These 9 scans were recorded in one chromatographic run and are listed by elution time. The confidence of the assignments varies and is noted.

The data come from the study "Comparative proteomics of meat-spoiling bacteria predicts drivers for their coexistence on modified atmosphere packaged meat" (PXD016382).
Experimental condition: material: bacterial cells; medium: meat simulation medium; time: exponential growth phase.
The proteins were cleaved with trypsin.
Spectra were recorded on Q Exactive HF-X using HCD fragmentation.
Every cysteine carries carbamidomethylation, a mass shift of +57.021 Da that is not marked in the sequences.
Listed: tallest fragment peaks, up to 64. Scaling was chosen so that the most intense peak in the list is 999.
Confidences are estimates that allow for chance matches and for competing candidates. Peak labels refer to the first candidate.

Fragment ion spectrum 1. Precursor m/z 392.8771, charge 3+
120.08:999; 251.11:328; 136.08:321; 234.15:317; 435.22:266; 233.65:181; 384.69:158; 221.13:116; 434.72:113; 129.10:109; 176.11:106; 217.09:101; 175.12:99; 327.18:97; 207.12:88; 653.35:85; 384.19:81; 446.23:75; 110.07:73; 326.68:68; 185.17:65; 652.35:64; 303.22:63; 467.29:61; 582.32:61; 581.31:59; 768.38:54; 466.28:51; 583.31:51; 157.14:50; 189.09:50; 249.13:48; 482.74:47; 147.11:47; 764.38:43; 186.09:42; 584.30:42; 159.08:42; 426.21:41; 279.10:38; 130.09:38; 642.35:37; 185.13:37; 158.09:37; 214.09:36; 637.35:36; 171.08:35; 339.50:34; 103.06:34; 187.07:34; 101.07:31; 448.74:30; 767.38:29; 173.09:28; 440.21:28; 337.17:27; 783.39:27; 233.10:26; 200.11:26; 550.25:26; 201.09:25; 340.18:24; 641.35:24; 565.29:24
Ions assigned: {"158.09": "y1-NH3", "175.12": "y1", "185.17": "a2", "303.22": "y2", "482.74": "y8^2", "764.38": "y6"}
Peptide matches:
- VIAESNEMKR (0.90)
Modified residues: none
Matched intensity: 6%
Protein: Sigma 54-interacting transcriptional regulator (RAK27_00905, A0AAW9JXY5)
Protein positions: 139-148
Protein's organism: Carnobacterium maltaromaticum
Measured neutral mass: 1175.609 Da
Residues the ladder does not order: V1-I2, A3-E4, S5-M8

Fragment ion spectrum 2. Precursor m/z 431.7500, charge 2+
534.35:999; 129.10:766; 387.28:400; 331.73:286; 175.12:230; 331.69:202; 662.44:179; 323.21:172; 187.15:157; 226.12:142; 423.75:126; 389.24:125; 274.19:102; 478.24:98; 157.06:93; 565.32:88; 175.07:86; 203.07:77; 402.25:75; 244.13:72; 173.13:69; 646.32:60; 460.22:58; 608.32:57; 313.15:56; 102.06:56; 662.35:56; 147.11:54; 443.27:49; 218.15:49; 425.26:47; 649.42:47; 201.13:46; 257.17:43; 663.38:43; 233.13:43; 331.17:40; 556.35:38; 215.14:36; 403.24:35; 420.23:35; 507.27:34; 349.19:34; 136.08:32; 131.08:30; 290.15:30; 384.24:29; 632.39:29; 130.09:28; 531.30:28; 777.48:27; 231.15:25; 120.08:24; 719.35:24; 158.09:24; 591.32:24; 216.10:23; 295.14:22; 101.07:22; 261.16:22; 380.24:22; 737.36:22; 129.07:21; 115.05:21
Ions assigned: {"101.07": "immonium Q", "136.08": "immonium Y", "158.09": "y1-NH3", "173.13": "a2", "175.12": "y1", "201.13": "b2", "331.69": "y5^2", "402.25": "y3", "565.32": "y4"}
Peptide matches:
- LSPYVQR (0.85)
- LSPYQVR (0.05)
These differ by one swap of neighbours.
Modified residues: none
Matched intensity: 13%
Protein: Helicase-exonuclease AddAB subunit AddB (addB, A0AAW9K0A0)
Protein positions: 713-719
Protein's organism: Carnobacterium maltaromaticum
Measured neutral mass: 861.485 Da
Residues the ladder does not order: L1-S2, V5-Q6
Another precursor seems to contribute: KNVTIETSAMAK (3+, m/z 431.57): y1 147.11, y2 218.15, y3 349.19, y4 420.23, b4 443.27, y5 507.27, b5 556.35, y6 608.32, y7 737.36

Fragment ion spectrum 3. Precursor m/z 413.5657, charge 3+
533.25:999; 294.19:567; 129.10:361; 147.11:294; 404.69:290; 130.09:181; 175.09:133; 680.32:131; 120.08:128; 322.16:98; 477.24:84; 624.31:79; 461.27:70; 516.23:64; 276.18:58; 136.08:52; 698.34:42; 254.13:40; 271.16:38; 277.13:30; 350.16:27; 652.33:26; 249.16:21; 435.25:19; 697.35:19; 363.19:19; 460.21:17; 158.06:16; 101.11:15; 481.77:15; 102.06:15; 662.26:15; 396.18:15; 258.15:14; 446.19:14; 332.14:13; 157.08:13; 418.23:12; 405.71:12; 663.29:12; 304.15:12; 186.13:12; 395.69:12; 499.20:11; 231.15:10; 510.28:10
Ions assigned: {"130.09": "y1-NH3", "136.08": "immonium Y", "147.11": "y1", "249.16": "a2", "481.77": "y9^2"}
Peptide matches:
- YLGSETALEKK (0.60)
Measured neutral mass: 1237.675 Da

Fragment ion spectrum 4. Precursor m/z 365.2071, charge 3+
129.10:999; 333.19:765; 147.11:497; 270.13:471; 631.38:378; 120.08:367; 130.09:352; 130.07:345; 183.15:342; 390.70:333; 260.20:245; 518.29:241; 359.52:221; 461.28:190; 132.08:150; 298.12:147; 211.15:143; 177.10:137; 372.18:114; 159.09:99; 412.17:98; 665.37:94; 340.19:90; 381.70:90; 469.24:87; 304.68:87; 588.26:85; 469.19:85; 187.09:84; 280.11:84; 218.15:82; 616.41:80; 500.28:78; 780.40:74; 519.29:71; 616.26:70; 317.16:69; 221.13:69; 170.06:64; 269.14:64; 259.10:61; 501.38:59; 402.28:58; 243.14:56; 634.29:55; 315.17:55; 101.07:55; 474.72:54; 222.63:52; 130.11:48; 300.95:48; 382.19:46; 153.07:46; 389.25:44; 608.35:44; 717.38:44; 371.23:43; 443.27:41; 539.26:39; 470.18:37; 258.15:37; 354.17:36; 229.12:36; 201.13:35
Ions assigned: {"120.08": "immonium F", "130.09": "y1-NH3", "147.11": "y1", "201.13": "y2-NH3", "218.15": "y2", "221.13": "a2", "402.28": "y4", "717.38": "y7"}
Peptide matches:
- TFKDAEALAK (0.90)
Modified residues: none
Matched intensity: 16%
Protein: Maltodextrin-binding protein (RAK27_08035, A0AAW9JVF5)
Protein positions: 163-172
Protein's organism: Carnobacterium maltaromaticum
Measured neutral mass: 1092.599 Da
Residues the ladder does not order: T1-K3, D4-E6, A7-L8

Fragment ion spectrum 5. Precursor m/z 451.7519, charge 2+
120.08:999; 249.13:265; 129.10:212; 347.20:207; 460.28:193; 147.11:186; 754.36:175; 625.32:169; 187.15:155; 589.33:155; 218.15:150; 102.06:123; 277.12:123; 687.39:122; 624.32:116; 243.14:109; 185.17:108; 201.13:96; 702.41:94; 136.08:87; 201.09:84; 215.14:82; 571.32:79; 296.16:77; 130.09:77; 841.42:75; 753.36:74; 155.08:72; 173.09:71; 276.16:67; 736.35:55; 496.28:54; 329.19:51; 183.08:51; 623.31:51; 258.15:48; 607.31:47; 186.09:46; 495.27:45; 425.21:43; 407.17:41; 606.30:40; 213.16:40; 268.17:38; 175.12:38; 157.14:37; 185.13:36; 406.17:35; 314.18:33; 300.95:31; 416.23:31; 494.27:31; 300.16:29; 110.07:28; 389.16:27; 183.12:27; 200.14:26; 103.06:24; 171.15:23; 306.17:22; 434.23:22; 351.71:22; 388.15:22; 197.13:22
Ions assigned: {"102.06": "a1", "129.10": "y1-H2O", "130.09": "y1-NH3", "147.11": "y1", "173.09": "a2", "183.08": "b2-H2O", "201.09": "b2", "258.15": "y2-H2O", "276.16": "y2", "296.16": "b3-H2O", "314.18": "b3", "329.19": "y3-H2O", "347.20": "y3", "351.71": "y6^2", "425.21": "b4-H2O", "460.28": "y4", "571.32": "y5-H2O", "589.33": "y5", "702.41": "y6"}
Peptide matches:
- EALEIAEK (0.99)
Modified residues: none
Matched intensity: 32%
Protein: Aspartate--tRNA(Asp/Asn) ligase (aspS, A0AAW9K0X2)
Protein positions: 58-65
Protein's organism: Carnobacterium maltaromaticum
Measured neutral mass: 901.489 Da
Residues the ladder does not order: E1-A2

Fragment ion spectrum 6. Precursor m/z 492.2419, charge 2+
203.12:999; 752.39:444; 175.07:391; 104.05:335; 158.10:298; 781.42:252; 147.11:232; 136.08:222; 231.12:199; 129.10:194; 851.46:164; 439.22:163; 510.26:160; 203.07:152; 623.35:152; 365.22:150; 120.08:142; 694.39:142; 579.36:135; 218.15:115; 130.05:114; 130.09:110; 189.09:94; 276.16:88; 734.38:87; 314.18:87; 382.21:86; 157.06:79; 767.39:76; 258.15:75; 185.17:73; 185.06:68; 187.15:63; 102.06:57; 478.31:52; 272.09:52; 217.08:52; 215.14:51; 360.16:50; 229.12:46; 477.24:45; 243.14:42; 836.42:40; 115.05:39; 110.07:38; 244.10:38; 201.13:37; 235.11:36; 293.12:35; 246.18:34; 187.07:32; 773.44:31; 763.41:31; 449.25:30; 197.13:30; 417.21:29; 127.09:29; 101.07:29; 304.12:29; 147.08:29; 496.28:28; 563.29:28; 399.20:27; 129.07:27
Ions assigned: {"120.08": "immonium F", "129.10": "y1-H2O", "130.09": "y1-NH3", "147.11": "y1", "175.07": "a2", "185.06": "b2-H2O", "201.13": "y2-NH3", "203.07": "b2", "218.15": "y2", "272.09": "b3-H2O", "304.12": "internal SDT", "365.22": "y3", "382.21": "y7-H2O^2", "417.21": "internal SDTL", "477.24": "internal DTLF", "478.31": "y4", "579.36": "y5", "694.39": "y6", "763.41": "y7-H2O", "781.42": "y7"}
Peptide matches:
- DSSDTLFAK (0.90)
Modified residues: none
Matched intensity: 34%
Protein: Heavy metal translocating P-type ATPase (RAK27_07840, A0AAW9JYJ9)
Protein positions: 232-240
Protein's organism: Carnobacterium maltaromaticum
Measured neutral mass: 982.469 Da
Residues the ladder does not order: D1-S2
Another precursor seems to contribute: MVELAYEK (2+, m/z 491.76): b2 231.12, y2 276.16, b3 360.16, y3 439.22, y4 510.26, y5 623.35, y6 752.39, y7 851.46

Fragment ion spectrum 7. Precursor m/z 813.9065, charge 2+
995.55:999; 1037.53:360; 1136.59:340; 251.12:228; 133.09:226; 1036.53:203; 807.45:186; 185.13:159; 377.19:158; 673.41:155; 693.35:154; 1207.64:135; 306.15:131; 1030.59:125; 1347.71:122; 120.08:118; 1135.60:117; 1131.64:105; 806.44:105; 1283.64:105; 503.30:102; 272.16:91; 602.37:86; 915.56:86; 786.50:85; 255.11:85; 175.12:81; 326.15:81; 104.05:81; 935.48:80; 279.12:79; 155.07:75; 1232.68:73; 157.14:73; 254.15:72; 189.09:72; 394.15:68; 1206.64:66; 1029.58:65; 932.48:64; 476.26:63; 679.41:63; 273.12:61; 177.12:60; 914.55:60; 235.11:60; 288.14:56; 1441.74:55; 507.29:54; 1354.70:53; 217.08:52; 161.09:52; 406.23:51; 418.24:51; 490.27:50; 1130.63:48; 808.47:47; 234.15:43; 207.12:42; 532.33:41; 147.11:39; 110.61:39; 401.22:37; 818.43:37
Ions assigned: {"120.08": "immonium F", "147.11": "y1", "255.11": "b3-H2O", "273.12": "b3", "326.15": "b4-H2O", "418.24": "y4", "818.43": "y8", "932.48": "y9", "1283.64": "y12"}
Peptide matches:
- GNTAFGFNATDIAEAK (0.90)
Modified residues: none
Matched intensity: 9%
Protein: Ethanolamine ammonia-lyase large subunit (eutB, A0AAW9JR96)
Protein positions: 254-269
Protein's organism: Carnobacterium maltaromaticum
Measured neutral mass: 1625.798 Da
Residues the ladder does not order: G1-T3, F5-F7, A9-I12, A13-A15
Another precursor seems to contribute: IASFAVTELGETTASK (2+, m/z 812.93): b2 185.13, y2 234.15, b3 272.16, y4 406.23, b5 490.27, y5 507.29, y7 693.35, y8 806.44, y9 935.48, y10 1036.53, y11 1135.60, y12 1206.64

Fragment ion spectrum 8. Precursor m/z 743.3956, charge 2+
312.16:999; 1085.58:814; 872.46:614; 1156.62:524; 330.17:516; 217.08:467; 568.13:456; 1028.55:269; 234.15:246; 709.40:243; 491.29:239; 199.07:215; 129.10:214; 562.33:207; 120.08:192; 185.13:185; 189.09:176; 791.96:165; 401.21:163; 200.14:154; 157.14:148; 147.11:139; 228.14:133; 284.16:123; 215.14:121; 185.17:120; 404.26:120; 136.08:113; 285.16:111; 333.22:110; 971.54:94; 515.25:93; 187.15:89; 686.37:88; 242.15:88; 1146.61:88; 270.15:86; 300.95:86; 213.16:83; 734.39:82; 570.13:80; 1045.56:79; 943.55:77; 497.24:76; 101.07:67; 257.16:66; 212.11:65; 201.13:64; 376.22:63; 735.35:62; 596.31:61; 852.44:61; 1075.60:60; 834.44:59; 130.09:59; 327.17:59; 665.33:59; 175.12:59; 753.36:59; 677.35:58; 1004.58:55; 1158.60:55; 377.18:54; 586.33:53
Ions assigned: {"120.08": "immonium F", "129.10": "y1-H2O", "130.09": "y1-NH3", "136.08": "immonium Y", "147.11": "y1", "157.14": "internal LA-CO", "185.13": "internal LA", "187.15": "internal TL-CO", "189.09": "a2", "199.07": "b2-H2O", "215.14": "internal TL", "217.08": "b2", "234.15": "y2", "242.15": "internal LAG", "285.16": "internal AGGV", "312.16": "b3-H2O", "330.17": "b3", "333.22": "y3", "377.18": "internal GGVY", "401.21": "b4", "404.26": "y4", "491.29": "y5", "497.24": "b6-H2O", "515.25": "b6", "562.33": "y6", "596.31": "b7-H2O", "709.40": "y7", "734.39": "precursor-H2O^2", "872.46": "y8", "1028.55": "y10", "1085.58": "y11", "1156.62": "y12"}
Peptide matches:
- DTLAGGVYFASAVSK (0.99)
Modified residues: none
Matched intensity: 73%
Protein: CamS family sex pheromone protein (RAK27_08380, A0AAW9K4Q2)
Protein positions: 239-253
Protein's organism: Carnobacterium maltaromaticum
Measured neutral mass: 1484.777 Da
Residues the ladder does not order: D1-T2

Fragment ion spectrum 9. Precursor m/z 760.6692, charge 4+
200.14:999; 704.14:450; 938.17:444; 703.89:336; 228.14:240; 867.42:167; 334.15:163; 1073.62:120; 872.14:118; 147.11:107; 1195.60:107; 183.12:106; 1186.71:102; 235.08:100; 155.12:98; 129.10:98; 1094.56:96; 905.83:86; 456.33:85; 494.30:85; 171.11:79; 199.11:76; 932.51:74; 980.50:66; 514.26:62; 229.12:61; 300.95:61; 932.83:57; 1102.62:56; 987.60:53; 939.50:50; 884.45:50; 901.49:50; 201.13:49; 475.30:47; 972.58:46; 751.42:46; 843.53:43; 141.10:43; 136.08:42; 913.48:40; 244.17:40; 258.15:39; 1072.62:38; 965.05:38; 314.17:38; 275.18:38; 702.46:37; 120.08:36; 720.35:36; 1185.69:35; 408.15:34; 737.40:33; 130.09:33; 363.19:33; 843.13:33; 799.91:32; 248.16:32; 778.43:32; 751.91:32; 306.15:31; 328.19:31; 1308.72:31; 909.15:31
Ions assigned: {"129.10": "y1-H2O", "130.09": "y1-NH3", "147.11": "y1", "171.11": "internal GL", "183.12": "internal SL-H2O", "199.11": "internal PT", "200.14": "a2", "201.13": "internal SL", "228.14": "b2", "229.12": "internal LD", "258.15": "y2-NH3", "275.18": "y2", "328.19": "internal VEV", "475.30": "y4", "494.30": "y9^2", "514.26": "internal PTSLD", "702.46": "y6", "703.89": "y25^4", "704.14": "y25^4+i", "737.40": "y13^2", "778.43": "y14-NH3^2", "843.13": "y22^3", "872.14": "y23^3", "905.83": "y24^3", "938.17": "y25^3", "965.05": "y17^2", "987.60": "y9", "1094.56": "b10-NH3", "1102.62": "y10"}
Peptide matches:
- NIPTSLDEQIKVEVEELDGLDKVSIQK (0.90)
Modified residues: none
Matched intensity: 65%
Protein: Bifunctional protein PyrR (pyrR, A0AAW9JTK8)
Protein positions: 154-180
Protein's organism: Carnobacterium maltaromaticum
Measured neutral mass: 3038.648 Da
Residues the ladder does not order: N1-I2, L6-I10, K11-V14, E15-L17, G19-D21, K22-V23, S24-I25